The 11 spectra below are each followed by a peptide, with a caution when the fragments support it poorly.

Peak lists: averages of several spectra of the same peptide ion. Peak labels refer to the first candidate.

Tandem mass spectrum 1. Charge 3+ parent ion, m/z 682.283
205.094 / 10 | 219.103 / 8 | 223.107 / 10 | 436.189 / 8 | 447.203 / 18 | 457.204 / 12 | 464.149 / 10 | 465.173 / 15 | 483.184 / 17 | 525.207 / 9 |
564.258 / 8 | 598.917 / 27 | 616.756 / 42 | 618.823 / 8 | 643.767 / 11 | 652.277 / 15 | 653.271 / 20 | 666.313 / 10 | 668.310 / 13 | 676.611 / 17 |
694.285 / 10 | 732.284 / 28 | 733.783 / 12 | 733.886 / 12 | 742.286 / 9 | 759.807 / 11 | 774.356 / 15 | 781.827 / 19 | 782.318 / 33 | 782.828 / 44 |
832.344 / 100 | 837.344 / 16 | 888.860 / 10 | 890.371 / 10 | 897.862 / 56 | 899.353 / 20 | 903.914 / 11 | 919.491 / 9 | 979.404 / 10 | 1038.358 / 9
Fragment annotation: {"223.107": "a2", "436.189": "y7-NH3^2", "465.173": "b4-H2O", "483.184": "b4", "564.258": "b5-H2O", "598.917": "y15^3", "616.756": "y10^2", "643.767": "y11-NH3^2", "652.277": "y11^2", "653.271": "y16^3", "676.611": "prec-NH3^3", "732.284": "y12^2", "742.286": "b6", "781.827": "y13^2", "782.318": "y13^2+i", "782.828": "y13^2+2i", "832.344": "y14^2", "888.860": "y15-H2O^2", "897.862": "y15^2", "979.404": "y16^2"}
Candidate: SYMTVC(+57.02)APSC(+57.02)HDC(+57.02)STLR - probable, 90%

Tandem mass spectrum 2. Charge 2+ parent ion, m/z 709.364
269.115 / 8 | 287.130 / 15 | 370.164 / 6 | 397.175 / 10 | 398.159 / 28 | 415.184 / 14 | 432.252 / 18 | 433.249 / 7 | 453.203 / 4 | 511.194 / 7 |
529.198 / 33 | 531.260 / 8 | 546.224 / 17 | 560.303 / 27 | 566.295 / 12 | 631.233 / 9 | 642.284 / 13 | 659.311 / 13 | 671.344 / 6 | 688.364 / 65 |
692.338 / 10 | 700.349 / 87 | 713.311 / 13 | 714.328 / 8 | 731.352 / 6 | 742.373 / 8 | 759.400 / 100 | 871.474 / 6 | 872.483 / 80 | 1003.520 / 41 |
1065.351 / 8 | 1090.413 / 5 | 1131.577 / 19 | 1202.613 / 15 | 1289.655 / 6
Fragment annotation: {"269.115": "b3-H2O", "287.130": "b3", "397.175": "b4-H2O", "398.159": "b4-NH3", "415.184": "b4", "432.252": "y4", "433.249": "y4+i", "529.198": "b5-NH3", "546.224": "b5", "560.303": "y5", "566.295": "y10^2", "642.284": "b6-NH3", "659.311": "b6", "671.344": "y6-NH3", "688.364": "y6", "700.349": "prec-H2O^2", "713.311": "b7-NH3", "742.373": "y7-NH3", "759.400": "y7", "872.483": "y8", "1003.520": "y9", "1131.577": "y10", "1202.613": "y11", "1289.655": "y12"}
Candidate: QSAQMLAQQGVTR - confident, 99%

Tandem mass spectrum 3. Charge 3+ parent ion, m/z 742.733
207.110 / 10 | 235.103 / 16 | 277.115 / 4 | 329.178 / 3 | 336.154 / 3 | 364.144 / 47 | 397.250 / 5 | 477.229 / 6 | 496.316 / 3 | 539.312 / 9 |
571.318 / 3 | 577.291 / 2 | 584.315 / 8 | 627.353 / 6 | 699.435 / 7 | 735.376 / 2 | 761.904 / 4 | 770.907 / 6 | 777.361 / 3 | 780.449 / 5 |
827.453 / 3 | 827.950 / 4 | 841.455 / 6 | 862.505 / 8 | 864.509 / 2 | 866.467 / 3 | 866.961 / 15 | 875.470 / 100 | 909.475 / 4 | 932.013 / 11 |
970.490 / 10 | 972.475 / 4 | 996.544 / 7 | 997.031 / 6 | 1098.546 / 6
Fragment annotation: {"207.110": "a2", "235.103": "b2", "277.115": "internal FE", "329.178": "internal SLQ", "336.154": "a3", "364.144": "b3", "397.250": "y3", "477.229": "b4", "496.316": "y4", "539.312": "internal PLSLQ", "627.353": "y5", "841.455": "y7", "866.467": "y15-H2O^2", "866.961": "y15-NH3^2", "875.470": "y15^2", "932.013": "y16^2", "970.490": "y8", "996.544": "y17^2", "997.031": "y17^2+i", "1098.546": "y9"}
Candidate: SFEIPLSLQLQEVDMVLHK - confident, 99%

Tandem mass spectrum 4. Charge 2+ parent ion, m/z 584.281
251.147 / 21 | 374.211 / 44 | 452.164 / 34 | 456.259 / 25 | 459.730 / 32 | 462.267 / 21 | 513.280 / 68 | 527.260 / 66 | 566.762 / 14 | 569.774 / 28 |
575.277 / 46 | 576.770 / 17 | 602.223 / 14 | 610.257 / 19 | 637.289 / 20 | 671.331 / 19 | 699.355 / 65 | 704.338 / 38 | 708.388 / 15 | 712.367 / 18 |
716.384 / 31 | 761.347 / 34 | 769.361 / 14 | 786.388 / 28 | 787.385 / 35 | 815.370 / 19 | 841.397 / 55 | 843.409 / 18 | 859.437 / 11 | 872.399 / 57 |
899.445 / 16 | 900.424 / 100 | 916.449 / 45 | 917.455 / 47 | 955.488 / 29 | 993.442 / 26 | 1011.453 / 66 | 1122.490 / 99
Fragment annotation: {"527.260": "b5", "575.277": "prec-H2O^2", "993.442": "b9", "1011.453": "y9"}
Candidate: RGEPSGDFFR - probable, 90%

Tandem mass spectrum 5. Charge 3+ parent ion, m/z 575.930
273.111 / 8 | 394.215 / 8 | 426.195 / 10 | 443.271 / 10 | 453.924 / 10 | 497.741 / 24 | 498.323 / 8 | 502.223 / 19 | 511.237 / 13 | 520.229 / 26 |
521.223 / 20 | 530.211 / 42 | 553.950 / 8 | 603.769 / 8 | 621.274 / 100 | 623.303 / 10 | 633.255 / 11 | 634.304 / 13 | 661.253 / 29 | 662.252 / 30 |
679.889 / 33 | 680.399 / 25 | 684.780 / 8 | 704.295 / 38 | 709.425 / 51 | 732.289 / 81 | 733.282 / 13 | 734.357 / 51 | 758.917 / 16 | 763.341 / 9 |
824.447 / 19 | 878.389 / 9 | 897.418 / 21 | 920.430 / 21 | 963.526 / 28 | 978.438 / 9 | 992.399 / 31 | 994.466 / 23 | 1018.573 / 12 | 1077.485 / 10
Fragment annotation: {"497.741": "y8^2", "502.223": "y4-H2O", "520.229": "y4", "530.211": "b4", "603.769": "b10^2", "621.274": "y5", "633.255": "a5", "661.253": "b5", "704.295": "a6", "732.289": "b6", "733.282": "b6+i", "734.357": "y6", "897.418": "y7", "992.399": "b8", "994.466": "y8"}
Candidate: RDEEMAPYITESER - confident, 99%

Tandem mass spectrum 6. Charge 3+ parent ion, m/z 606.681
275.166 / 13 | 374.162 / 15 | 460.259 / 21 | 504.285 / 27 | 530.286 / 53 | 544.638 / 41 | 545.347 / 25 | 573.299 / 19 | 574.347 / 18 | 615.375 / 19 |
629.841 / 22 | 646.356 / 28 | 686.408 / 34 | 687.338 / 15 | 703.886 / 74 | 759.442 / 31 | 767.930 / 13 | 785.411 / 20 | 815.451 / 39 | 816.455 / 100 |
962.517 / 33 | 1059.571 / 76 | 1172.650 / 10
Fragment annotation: {"275.166": "y3", "374.162": "internal PFE", "460.259": "internal PKPH", "530.286": "y10^2", "544.638": "y15^3", "615.375": "y6", "646.356": "b6", "686.408": "y7", "703.886": "y13^2", "759.442": "b7", "767.930": "y14^2", "815.451": "y8", "816.455": "y15^2", "962.517": "y9", "1059.571": "y10", "1172.650": "y11"}
Candidate: SVPKPHLPFEAQLVAGK - confident, 99%

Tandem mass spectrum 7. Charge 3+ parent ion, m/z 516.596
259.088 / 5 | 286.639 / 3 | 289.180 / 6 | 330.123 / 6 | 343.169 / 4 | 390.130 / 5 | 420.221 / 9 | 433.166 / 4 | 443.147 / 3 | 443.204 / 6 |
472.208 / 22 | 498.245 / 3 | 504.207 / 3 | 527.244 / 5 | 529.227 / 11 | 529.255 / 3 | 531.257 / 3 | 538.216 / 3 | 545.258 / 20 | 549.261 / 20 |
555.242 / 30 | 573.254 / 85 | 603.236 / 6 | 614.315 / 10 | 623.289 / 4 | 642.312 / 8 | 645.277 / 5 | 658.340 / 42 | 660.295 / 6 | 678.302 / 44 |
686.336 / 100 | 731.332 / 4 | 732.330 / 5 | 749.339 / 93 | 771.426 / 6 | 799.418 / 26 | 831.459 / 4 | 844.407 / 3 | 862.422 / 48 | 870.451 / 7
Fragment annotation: {"259.088": "internal EE", "289.180": "y3", "330.123": "internal AEE", "343.169": "b3", "390.130": "internal EEM", "420.221": "y4", "443.204": "internal LAEE", "472.208": "b4", "531.257": "y5-H2O", "545.258": "a5", "549.261": "y5", "555.242": "b5-H2O", "573.254": "b5", "658.340": "a6", "660.295": "y6-H2O", "678.302": "y6", "686.336": "b6", "731.332": "y7-H2O", "749.339": "y7", "771.426": "a7", "799.418": "b7", "844.407": "y8-H2O", "862.422": "y8", "870.451": "b8"}
Candidate: RGEETILAEEMAAK - confident, 99%

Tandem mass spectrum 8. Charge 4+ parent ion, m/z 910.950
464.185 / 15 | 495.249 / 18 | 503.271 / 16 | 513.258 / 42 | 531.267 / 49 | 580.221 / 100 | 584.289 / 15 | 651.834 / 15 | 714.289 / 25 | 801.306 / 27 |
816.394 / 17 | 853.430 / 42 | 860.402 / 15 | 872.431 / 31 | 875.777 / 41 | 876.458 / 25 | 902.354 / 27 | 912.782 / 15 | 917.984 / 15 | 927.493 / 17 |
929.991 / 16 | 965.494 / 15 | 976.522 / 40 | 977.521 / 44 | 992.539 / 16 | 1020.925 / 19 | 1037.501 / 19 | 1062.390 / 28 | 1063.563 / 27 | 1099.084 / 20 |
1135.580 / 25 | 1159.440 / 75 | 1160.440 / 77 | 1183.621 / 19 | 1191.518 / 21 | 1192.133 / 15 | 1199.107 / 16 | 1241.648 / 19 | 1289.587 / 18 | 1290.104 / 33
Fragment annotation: {"464.185": "y3", "503.271": "a6", "513.258": "b6-H2O", "531.267": "b6", "580.221": "y9^2", "714.289": "y5", "801.306": "y6", "853.430": "b9", "902.354": "y7", "1020.925": "y17^2", "1037.501": "y27^3", "1062.390": "y8", "1063.563": "b11", "1099.084": "b22^2", "1159.440": "y9", "1160.440": "y9+i", "1183.621": "b23-NH3^2", "1191.518": "y20^2", "1192.133": "b23^2", "1241.648": "b24^2", "1289.587": "y22^2", "1290.104": "y22^2+i"}
Candidate: TASLGTPPQPLPVLLDTGSHLTWVPC(+57.02)TSSYEC(+57.02)R - probable, 90%

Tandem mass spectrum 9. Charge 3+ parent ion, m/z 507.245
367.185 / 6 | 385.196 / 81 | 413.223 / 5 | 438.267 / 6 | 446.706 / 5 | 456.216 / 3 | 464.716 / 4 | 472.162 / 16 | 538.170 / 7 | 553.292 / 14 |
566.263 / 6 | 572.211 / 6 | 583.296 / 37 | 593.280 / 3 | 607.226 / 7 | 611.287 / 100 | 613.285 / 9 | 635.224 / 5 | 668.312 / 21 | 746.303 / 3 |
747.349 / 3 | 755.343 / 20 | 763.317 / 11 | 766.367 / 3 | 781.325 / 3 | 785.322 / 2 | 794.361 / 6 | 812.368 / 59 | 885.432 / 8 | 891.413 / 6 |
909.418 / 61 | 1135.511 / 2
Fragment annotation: {"367.185": "b3-H2O", "385.196": "b3", "438.267": "y3", "446.706": "y8-NH3^2", "472.162": "internal PGSDD", "553.292": "y4", "583.296": "a5", "593.280": "b5-H2O", "611.287": "b5", "635.224": "internal PGSDDY", "668.312": "y5", "747.349": "b7-H2O", "755.343": "y6", "794.361": "y7-H2O", "812.368": "y7", "891.413": "y8-H2O", "909.418": "y8", "1135.511": "y10"}
Candidate: RPMPEPGSDDYKK - confident, 99%

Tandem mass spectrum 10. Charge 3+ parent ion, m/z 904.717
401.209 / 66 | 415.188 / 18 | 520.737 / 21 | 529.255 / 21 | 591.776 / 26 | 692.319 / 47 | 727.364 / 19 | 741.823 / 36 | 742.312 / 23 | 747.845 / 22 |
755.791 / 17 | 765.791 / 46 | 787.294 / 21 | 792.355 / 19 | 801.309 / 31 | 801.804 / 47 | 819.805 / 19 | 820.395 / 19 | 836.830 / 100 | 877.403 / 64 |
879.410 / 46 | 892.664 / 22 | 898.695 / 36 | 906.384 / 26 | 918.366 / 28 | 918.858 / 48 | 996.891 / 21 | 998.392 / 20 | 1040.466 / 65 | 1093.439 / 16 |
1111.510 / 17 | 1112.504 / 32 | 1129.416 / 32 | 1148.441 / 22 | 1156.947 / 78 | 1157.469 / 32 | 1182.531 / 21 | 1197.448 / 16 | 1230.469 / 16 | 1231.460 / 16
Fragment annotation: {"401.209": "y3", "520.737": "y8^2", "529.255": "y4", "591.776": "y10^2", "692.319": "y5", "741.823": "y13^2", "742.312": "y13^2+i", "765.791": "b14^2", "792.355": "y14^2", "801.309": "b15^2", "801.804": "b15^2+i", "820.395": "y6", "836.830": "b16^2", "877.403": "y7", "898.695": "prec-H2O^3", "906.384": "y16-NH3^2", "918.366": "b17^2", "918.858": "b17^2+i", "998.392": "b9", "1040.466": "y8", "1111.510": "y9", "1129.416": "b10", "1182.531": "y10", "1230.469": "b11", "1231.460": "b11+i"}
Candidate: SGWHVSDDNMTN(+0.98)GQAAYGQYQPER - likely, 80%; or SGWHVSDDNMTNGQ(+0.98)AAYGQYQPER - unlikely, 10%
Positional isomers that this scan does not fully resolve.

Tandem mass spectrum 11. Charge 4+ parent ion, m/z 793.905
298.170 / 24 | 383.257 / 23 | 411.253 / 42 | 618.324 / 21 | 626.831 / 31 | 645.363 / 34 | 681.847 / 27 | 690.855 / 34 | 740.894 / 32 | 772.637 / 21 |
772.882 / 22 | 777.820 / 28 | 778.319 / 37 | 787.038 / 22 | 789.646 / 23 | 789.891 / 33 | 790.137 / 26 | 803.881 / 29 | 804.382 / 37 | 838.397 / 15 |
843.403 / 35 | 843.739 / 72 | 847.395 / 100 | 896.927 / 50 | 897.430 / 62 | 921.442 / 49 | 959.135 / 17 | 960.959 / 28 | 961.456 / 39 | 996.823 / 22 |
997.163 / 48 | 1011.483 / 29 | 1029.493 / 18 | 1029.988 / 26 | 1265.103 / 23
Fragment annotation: {"298.170": "b3", "383.257": "a4", "411.253": "b4", "618.324": "b12-NH3^2", "626.831": "b12^2", "645.363": "b6", "681.847": "b13-H2O^2", "690.855": "b13^2", "789.646": "prec-NH3^4", "789.891": "prec-NH3^4+i", "790.137": "prec-NH3^4+2i", "803.881": "y13^2", "804.382": "y13^2+i", "838.397": "y14-H2O^2", "843.403": "y22^3", "843.739": "y22^3+i", "847.395": "y14^2", "896.927": "y15^2", "897.430": "y15^2+i", "921.442": "y24^3", "959.135": "y25^3", "960.959": "y16^2", "961.456": "y16^2+i", "996.823": "y26^3", "997.163": "y26^3+i", "1011.483": "y17^2"}
Candidate: SPLLPHPPPSQTQVSSANQHYNKPFSWK - probable, 90%

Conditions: The analysed material came from Zea mays. The fragmentation method was CID.